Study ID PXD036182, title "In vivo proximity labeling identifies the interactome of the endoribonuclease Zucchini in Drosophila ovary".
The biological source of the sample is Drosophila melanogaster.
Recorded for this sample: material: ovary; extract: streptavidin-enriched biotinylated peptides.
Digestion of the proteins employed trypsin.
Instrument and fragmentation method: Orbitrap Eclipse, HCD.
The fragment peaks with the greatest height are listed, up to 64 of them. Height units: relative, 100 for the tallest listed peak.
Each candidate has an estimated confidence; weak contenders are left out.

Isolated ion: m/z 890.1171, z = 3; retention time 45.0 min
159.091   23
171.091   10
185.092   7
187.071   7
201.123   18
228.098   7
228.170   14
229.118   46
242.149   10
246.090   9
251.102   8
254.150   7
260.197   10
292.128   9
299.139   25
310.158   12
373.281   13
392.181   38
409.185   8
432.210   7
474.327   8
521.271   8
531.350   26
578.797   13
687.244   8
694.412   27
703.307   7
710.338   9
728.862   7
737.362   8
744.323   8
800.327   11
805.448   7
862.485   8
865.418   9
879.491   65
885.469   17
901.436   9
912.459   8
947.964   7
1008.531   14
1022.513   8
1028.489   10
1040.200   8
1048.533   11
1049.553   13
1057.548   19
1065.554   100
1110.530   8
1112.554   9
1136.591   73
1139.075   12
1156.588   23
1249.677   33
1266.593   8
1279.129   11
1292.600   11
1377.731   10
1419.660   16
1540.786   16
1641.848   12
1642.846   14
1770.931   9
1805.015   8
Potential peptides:
* IDYYGGMVKTYQLAGEGQYGTLLK | very strong
PTMs: none; Explained intensity: 68%; Cleavages seen: 18 of 23; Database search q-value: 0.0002; Organism: Drosophila melanogaster; Precursor neutral mass: 2667.329 Da
Interpreted peaks: 187.071: internal GE | 201.123: a2 | 228.170: internal VK | 229.118: b2 | 242.149: internal QL | 246.090: internal GGM | 260.197: y2 | 292.128: internal YQ | 373.281: y3 | 392.181: b3 | 474.327: y4 | 521.271: internal KTYQ | 531.350: y5 | 694.412: y6 | 710.338: b12^2 | 800.327: b7 | 805.448: y7-NH3 | 879.491: y8 | 885.469: y16^2 | 1008.531: y9 | 1048.533: y10-NH3 | 1057.548: y20^2 | 1065.554: y10 | 1110.530: b10-H2O | 1136.591: y11 | 1139.075: y21^2 | 1249.677: y12 | 1377.731: y13 | 1419.660: b12 | 1540.786: y14 | 1641.848: y15 | 1642.846: y15+i